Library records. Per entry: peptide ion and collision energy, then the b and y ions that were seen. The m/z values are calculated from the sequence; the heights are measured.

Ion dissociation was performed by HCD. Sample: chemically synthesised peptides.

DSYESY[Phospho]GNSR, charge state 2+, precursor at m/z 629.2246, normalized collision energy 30
175.119	5	y1
203.066	8	b2
262.151	5	y2
366.130	6	b3
376.194	2	y3
382.142	4	y6^2+
433.215	19	y4
446.663	3	y7^2+
495.172	3	b4
528.195	10	y8^2+
676.245	22	y5
763.277	100	y6
892.320	30	y7
1055.383	13	y8

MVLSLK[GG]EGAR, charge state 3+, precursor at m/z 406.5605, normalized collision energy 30
175.119	19	y1
231.116	45	b2
246.156	5	y2
303.178	57	y3
337.683	14	y5^2+
344.200	6	b3
394.225	27	y6^2+
431.232	4	b4
432.220	100	y4
437.741	18	y7^2+
494.283	13	y8^2+
674.358	56	y5
787.442	29	y6
874.474	66	y7
987.558	4	y8

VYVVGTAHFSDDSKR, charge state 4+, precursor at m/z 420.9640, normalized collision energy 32
175.119	36	y1
195.627	20	y3^2+
263.139	52	b2
303.214	7	y2
362.207	2	b3
390.246	36	y3
427.704	5	y7^2+
496.233	66	y8^2+
505.273	23	y4
531.752	23	y9^2+
582.276	14	y10^2+
610.786	91	y11^2+
620.300	11	y5
660.321	61	y12^2+
707.332	70	y6
709.855	5	y13^2+
854.400	100	y7
991.459	25	y8
1062.496	7	y9
1220.565	2	y11

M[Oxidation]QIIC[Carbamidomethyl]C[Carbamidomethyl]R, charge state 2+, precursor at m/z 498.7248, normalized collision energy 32
175.119	13	y1
276.101	37	b2
335.150	8	y2
389.185	25	b3
495.180	55	y3
608.264	100	y4
721.348	72	y5
849.407	7	y6

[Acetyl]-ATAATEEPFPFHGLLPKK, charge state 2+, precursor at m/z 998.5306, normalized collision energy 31
147.113	6	y1
215.103	22	b2
275.208	6	y2
286.140	100	b3
357.177	76	b4
372.261	58	y3
458.225	28	b5
485.345	11	y4
518.819	8	y9^2+
587.267	5	b6
592.353	1	y10^2+
598.429	2	y5
640.879	11	y11^2+
655.450	19	y6
705.401	3	y12^2+
716.310	5	b7
769.922	3	y13^2+
792.509	11	y7
820.446	7	y14^2+
855.964	5	y15^2+
891.483	4	y16^2+
925.478	2	b17^2+
939.577	3	y8
942.007	3	y17^2+
1036.630	33	y9
1183.699	7	y10
1280.751	81	y11
1341.611	4	b12
1398.632	3	b13
1409.794	16	y12
1511.717	7	b14
1538.837	12	y13
1624.801	11	b15
1639.884	14	y14
1710.921	5	y15